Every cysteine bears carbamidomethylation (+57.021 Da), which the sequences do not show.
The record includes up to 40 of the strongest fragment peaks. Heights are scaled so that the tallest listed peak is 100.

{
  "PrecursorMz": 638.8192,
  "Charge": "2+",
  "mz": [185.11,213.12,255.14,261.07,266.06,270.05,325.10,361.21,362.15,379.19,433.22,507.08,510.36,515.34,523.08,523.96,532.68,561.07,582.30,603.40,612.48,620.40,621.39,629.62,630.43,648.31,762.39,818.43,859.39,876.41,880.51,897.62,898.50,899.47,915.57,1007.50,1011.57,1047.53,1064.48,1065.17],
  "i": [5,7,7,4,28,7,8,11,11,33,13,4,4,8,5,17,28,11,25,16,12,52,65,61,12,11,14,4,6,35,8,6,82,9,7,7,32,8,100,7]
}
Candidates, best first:
* IVGMNNSQATNK | confident
Monoisotopic mass: 1275.6241 Da
Precursor mass error: -0.2 ppm
Bonds covered: 9 of 11
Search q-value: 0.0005
Organism: Staphylococcus aureus
Neutral mass: 1275.624 Da
Peak assignments: 261.07 [y2], 362.15 [y3], 433.22 [y4], 648.31 [y6], 762.39 [y7], 876.41 [y8], 1007.50 [y9], 1064.48 [y10], 532.68 [y10 2+], 582.30 [y11 2+], 213.12 [b2], 270.05 [b3], 515.34 [b5], 915.57 [b9], 859.39 [y8-NH3], 1047.53 [y10-NH3], 523.96 [y10-H2O 2+], 185.11 [a2], 629.62 [precursor-H2O 2+]

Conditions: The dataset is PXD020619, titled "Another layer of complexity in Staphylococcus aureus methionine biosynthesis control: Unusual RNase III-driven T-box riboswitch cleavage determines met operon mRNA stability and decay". Sample origin: Staphylococcus aureus subsp. aureus str. Newman. Experimental condition: strain: Newman; material: cells; medium: chemically defined medium without methionine; treatment: methionine addition after methionine deprivation; dose: 10 mM methionine. Protein digestion was performed with trypsin. Low-resolution MS/MS; allow 0.5 m/z on fragment masses.